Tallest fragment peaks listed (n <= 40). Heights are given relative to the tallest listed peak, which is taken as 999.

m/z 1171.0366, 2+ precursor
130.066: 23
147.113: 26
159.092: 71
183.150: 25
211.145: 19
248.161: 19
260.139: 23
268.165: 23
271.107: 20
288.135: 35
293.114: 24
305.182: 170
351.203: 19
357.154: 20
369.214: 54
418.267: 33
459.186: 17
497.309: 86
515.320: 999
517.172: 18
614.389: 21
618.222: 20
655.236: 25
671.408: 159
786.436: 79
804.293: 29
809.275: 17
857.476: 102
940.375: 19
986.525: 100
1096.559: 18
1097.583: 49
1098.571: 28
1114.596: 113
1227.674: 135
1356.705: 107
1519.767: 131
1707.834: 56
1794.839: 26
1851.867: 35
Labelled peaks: 147.11 -> y1; 159.09 -> imm(W); 183.15 -> int. PI-CO; 211.15 -> int. PI; 248.16 -> y2; 260.14 -> a2; 268.17 -> int. PIG; 288.14 -> b2; 293.11 -> int. YE; 305.18 -> y3; 357.15 -> b3-H2O; 369.21 -> int. PIGT; 418.27 -> y4; 497.31 -> y5-H2O; 515.32 -> y5; 614.39 -> y6; 671.41 -> y7; 786.44 -> y8; 804.29 -> b8-H2O; 857.48 -> y9; 986.53 -> y10; 1096.56 -> y11-H2O; 1356.71 -> y13; 1519.77 -> y14; 1707.83 -> y16
Top hit: WTSDGSGMYEIQEADGVPIGTK (0.99)
Mods: none; Chemical formula: C101H153N25O37S; Monoisotopic mass: 2340.0580 Da; Error: +0.3 ppm; Matched intensity: 81%; Species: Trichoplusia ni

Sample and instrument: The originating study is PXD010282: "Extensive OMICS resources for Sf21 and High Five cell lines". Species listed for the study: Spodoptera frugiperda and Trichoplusia ni. Sample details: strain: High Five; material: cells; extract: tryptic peptides, high pH reversed-phase prefractionated; method: MaxQuant Andromeda peak list, HCD FTMS. Digested with trypsin. The peak lists were processed by MaxQuant, which moves fragments of known charge to their 1+ m/z.